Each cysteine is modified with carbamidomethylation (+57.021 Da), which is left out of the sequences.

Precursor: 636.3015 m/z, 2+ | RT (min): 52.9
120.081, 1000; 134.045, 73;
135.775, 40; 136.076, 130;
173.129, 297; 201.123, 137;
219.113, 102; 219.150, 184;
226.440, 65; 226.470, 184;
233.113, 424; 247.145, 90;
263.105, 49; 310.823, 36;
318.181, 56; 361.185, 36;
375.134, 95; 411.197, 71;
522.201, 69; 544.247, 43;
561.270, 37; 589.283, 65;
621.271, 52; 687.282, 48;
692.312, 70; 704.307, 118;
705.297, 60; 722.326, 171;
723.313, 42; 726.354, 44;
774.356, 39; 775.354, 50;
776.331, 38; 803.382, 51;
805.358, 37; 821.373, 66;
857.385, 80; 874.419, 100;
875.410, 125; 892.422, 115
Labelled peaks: y1 = 134.05, y2 = 233.11, b2 = 201.12, b6 = 722.33, b8 = 892.42, b6-H2O = 704.31, b6-NH3 = 705.30, b7-H2O = 803.38, b8-H2O = 874.42, a2 = 173.13, int(AF) = 219.11, int(FV-CO) = 219.15, int(FV) = 247.15, int(FVA) = 318.18, int(NFV) = 361.19, int(MEN) = 375.13, int(MENF) = 522.20, immonium F = 120.08
First choice: TVMENFVAFVD (confidence 0.99)
Modifications: none
Chemical formula: C58H86N12O18S
Calculated monoisotopic mass: 1270.5904 Da
Cleavages seen: 5 of 10
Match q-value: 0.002
Observed mass: 1270.588 Da
Peptide ends: one end was not made by the enzyme
Stretches of unproven order: T1-V2, M3-F6, V7-A8

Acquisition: Recorded for this sample: organism: Mycobacterium smegmatis; material: cell lysate immunoprecipitate; treatment: anti-FLAG pull-down; time: 12 h growth. For digestion, trypsin was used. The fragmentation method was HCD, and the measurements were made on orbitrap.